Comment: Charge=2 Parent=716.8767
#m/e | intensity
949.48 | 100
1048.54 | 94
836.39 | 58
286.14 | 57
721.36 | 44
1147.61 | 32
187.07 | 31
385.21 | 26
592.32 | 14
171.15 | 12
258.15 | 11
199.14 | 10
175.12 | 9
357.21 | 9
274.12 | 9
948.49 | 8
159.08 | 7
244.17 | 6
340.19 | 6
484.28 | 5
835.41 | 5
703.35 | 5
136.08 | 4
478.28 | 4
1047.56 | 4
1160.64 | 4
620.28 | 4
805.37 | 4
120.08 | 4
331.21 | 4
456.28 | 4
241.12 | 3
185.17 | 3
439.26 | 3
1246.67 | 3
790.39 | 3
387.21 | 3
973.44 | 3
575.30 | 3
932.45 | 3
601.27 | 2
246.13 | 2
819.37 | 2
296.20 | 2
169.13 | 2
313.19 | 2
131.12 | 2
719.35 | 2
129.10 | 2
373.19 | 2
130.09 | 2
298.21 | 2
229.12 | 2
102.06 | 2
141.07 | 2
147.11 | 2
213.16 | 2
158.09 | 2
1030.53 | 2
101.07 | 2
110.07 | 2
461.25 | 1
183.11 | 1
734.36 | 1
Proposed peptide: GEVVVIDENFGVR
Posterior probability: 99%
Chemical formula: C63H101N17O21
Monoisotopic mass: 1431.7358 Da
Error: +2.1 ppm
Explained intensity: 85%
Backbone bonds with an ion: 10 of 12
Residues the ladder does not order: G1-E2, G11-V12
Matched peaks:
102.06,Imm-E
120.08,Imm-F
158.09,y1-17
159.08,a2
171.15,internal VV-28
175.12,y1
185.17,internal VI-28
187.07,b2
199.14,internal VV
213.16,internal VI
229.12,internal EV
258.15,a3
286.14,b3
298.21,internal VVV
331.21,y3
357.21,a4
385.21,b4
456.28,a5
461.25,y4-17
478.28,y4
484.28,b5
575.30,y5-17
592.32,y5
703.35,y6-18
721.36,y6
819.37,y7-17
836.39,y7
932.45,y8-17
949.48,y8
1030.53,y9-18
1048.54,y9
1147.61,y10
1246.67,y11

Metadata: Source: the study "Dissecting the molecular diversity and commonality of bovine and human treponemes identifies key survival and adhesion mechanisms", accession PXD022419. Digest: trypsin. Measurements were performed with Q Exactive as the instrument.